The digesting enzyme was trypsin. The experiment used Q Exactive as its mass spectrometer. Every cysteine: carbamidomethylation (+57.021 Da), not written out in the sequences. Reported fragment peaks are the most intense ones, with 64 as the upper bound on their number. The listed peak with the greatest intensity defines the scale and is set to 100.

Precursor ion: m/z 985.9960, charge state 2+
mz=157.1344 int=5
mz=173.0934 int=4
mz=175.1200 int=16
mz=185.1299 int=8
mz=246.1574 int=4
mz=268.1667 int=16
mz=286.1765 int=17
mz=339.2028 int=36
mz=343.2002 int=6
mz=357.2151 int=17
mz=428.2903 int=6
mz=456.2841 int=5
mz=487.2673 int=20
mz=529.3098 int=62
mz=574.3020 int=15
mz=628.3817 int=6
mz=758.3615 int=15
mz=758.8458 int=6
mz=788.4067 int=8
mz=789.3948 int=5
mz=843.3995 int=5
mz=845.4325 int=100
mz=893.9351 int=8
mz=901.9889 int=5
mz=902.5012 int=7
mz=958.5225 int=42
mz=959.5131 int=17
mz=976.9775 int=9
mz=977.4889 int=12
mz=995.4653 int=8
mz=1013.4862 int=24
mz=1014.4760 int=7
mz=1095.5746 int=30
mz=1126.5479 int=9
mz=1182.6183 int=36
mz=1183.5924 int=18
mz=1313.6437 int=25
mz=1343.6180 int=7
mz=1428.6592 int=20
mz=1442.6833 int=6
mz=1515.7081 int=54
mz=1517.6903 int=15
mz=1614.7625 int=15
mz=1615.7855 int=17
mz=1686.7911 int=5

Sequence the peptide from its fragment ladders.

The neutral mass is 1969.977 Da for the 2+ precursor at m/z 985.9960.

y fragments, read from the C-terminus, starting with one water and one proton (19.018):
y1 175.1200: +156.1022 = R
y2 246.1574: +71.0374 = A
y(n) 529.3098: +283.1524 = an unassigned stretch
y(n) 628.3817: +99.0719 = V
y(n) 788.4067: +160.0250 = C(+57.02)
y(n) 845.4325: +57.0258 = G
y(n) 958.5225: +113.0900 = L/I
y(n) 1095.5746: +137.0521 = H
y(n) 1182.6183: +87.0437 = S
y(n) 1313.6437: +131.0254 = M
y(n) 1428.6592: +115.0155 = D
y(n) 1515.7081: +87.0489 = S
y(n) 1614.7625: +99.0544 = V
The whole peptide (MH+) lies 356.22 above the last y ion, matching an unassigned stretch

b series, N-terminal end first, starting from the mass of a proton (1.007):
b2 185.1299: +184.1226 = a mass that would fit A + L/I
b3 286.1765: +101.0466 = T
b4 357.2151: +71.0386 = A
b5 456.2841: +99.0690 = V
b(n) 789.3948: +333.1107 = a mass that would fit M(+15.99) + W
b(n) 1013.4862: +224.0914 = a mass that would fit H + S
b(n) 1183.5924: +170.1062 = a mass that would fit A + V, or G + L/I
b(n) 1343.6180: +160.0256 = C(+57.02)
b(n) 1442.6833: +99.0653 = V

Sequence with mass gaps: <gap 184.1226>TAVSDMSHLGCV<gap 283.1524>AR. Each L may be isoleucine.

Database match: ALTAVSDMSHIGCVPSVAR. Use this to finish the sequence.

AL weighs 184.121, for the gap of 184.1226.
PSV weighs 283.153, for the gap of 283.1524.
Its calculated mass is 1969.971 Da, and the precursor gives 1969.977.

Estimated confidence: very strong
Peak labels: {"a2+": 157.13, "int(TA)": 173.09, "y1+": 175.12, "b2+": 185.13, "y2+": 246.16, "b3-H2O+": 268.17, "b3+": 286.18, "b4-H2O+": 339.20, "b4+": 357.22, "a5+": 428.29, "b5+": 456.28, "y5+": 529.31, "y6+": 628.38, "y14++": 758.36, "y7+": 788.41, "b8+": 789.39, "y16++": 843.40, "y8+": 845.43, "y17++": 893.94, "y9+": 958.52, "p-H2O++": 976.98, "p-NH3++": 977.49, "b10-H2O+": 995.47, "b10+": 1013.49, "y10+": 1095.57, "b11+": 1126.55, "y11+": 1182.62, "b12+": 1183.59, "y12+": 1313.64, "b13+": 1343.62, "y13+": 1428.66, "b14+": 1442.68, "y14+": 1515.71, "y15+": 1614.76}